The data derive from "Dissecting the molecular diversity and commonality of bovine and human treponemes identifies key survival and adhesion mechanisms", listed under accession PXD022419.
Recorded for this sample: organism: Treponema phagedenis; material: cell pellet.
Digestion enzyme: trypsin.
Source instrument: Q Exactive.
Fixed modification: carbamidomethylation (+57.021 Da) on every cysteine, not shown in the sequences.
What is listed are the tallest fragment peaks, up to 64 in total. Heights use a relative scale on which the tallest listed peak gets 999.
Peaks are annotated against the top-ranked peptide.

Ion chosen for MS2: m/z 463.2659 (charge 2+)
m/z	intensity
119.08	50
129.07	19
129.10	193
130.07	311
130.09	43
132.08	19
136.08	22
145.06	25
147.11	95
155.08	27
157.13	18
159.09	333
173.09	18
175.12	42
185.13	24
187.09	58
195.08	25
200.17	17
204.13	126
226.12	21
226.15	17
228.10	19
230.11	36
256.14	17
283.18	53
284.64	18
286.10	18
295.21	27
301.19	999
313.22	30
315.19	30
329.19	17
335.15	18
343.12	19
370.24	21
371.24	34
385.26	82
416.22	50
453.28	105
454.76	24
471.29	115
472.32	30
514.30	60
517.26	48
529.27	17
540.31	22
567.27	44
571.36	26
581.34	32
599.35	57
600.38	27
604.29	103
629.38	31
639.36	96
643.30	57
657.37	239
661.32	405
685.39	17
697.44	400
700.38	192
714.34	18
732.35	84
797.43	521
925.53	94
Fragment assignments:
mz,ion
175.12,y1 +R
385.26,y3 +PL
514.30,y4 +E
700.38,y5 +W
797.43,y6 +P
226.15,b2 +KP
925.53,precursor
159.09,imm(W)
Candidates, best first:
1) KPWEPLR	firm, 99%
Modifications: none
Elemental formula: C44H68N12O10
Theoretical neutral mass: 924.5181 Da
Precursor mass error: -1.0 ppm
Explained intensity: 23%
Bond coverage: 5 of 6
Stretches of unproven order: P5-L6
Further peaks fit a co-eluting peptide: KALGTWAGSTDPGK (3+, m/z 463.58): y1 147.11, y2 204.13, y3 301.19, b3 313.22, b4 370.24, y4 416.22, b5 471.29, y5 517.26, y6 604.29, b6 657.37, y7 661.32, y8 732.35